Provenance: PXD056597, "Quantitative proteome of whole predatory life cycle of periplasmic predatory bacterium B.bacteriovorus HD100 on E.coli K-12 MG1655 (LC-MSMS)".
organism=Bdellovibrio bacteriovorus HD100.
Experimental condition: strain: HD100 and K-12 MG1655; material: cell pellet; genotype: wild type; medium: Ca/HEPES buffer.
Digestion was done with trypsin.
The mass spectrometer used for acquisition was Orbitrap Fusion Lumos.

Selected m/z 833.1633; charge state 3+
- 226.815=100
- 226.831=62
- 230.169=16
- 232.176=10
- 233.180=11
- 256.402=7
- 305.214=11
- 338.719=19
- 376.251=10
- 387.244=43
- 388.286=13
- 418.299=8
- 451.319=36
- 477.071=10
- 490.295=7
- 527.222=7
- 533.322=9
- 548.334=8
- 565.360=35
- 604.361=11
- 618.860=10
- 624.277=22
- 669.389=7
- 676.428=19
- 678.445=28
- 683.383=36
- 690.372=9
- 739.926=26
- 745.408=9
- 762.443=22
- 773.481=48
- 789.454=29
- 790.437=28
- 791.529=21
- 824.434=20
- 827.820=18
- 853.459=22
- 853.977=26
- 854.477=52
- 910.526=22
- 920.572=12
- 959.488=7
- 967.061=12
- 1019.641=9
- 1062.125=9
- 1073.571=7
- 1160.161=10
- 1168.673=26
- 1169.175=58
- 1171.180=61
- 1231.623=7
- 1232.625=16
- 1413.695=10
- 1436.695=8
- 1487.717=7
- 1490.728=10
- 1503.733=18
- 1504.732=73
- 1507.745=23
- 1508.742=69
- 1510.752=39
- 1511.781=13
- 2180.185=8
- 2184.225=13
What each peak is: y1+ at 451.319, y2+ at 565.360, y3+ at 678.445, y4+ at 791.529, y5+ at 920.572, y6+ at 1019.641, b1+ at 376.251, b2+ at 490.295, b4+ at 690.372, b6++ at 618.860, b7++ at 683.383, b8++ at 739.926, b9++ at 789.454, b10++ at 853.977, b11++ at 910.526, b12++ at 967.061, y2-NH3+ at 548.334, tag ion at 305.214, b10++ 13C at 854.477
Best hit: (tmtpro)-ANEANK(tmtpro)ELVELLNK(tmtpro)
Match confidence: favoured
Could also be: (tmtpro)-ANEANK(tmtpro)ELVEILNK(tmtpro) (outside chance)
The sequence fits with Ile and with Leu.
Neutral mass: 2496.468 Da